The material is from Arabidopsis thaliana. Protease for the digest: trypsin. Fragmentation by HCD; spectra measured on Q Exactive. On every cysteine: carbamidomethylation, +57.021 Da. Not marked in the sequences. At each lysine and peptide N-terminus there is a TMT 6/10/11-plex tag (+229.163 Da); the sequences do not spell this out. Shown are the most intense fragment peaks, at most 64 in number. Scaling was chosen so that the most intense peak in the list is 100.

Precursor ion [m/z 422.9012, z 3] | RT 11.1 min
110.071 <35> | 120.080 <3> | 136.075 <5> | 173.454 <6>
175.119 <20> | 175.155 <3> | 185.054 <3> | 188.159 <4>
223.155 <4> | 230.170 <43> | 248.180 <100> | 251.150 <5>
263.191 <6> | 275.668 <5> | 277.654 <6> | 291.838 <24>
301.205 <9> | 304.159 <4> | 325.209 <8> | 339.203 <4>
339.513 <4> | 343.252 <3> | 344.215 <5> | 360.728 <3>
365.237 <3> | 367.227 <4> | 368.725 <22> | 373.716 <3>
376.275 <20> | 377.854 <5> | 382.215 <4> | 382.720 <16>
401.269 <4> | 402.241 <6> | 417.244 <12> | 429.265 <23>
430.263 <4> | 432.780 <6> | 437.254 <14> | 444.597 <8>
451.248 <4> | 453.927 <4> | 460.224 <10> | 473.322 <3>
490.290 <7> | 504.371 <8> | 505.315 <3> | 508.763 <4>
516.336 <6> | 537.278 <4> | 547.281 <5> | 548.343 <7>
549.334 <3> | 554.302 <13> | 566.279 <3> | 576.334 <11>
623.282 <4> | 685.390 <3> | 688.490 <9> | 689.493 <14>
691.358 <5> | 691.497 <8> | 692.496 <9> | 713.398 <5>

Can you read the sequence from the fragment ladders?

The neutral mass calculated from the precursor m/z 422.9012 and charge 3+ is 1265.682 Da.

y series read C-terminus first; origin at water plus a proton (19.018):
y1 175.119: +156.101 = R
y2 304.159: +129.040 = E
y3 417.244: +113.085 = L/I
y4 554.302: +137.058 = H
y5 691.358: +137.056 = H
From the final y ion to the full peptide (MH+): 575.33 = unidentified residues

b ions in order from the N-terminus, measured from a proton (1.007):
b1 301.205: +300.198 = A with the terminal +229.16
b2 429.265: +128.060 = Q
b3 576.334: +147.069 = F
b4 713.398: +137.064 = H

AQFHHLER is the matched peptide, and its calculated mass is 1265.683 Da. The ladders do not distinguish L from I.

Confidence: 99%
Explained peaks: immonium H at 110.071, immonium F at 120.080, y1 at 175.119, intact tag at 230.170, y4^2 at 277.654, b1 at 301.205, y2 at 304.159, a2 at 401.269, y3 at 417.244, b2 at 429.265, y4-NH3 at 537.278, a3 at 548.343, y4 at 554.302, b3 at 576.334, y5 at 691.358, b4 at 713.398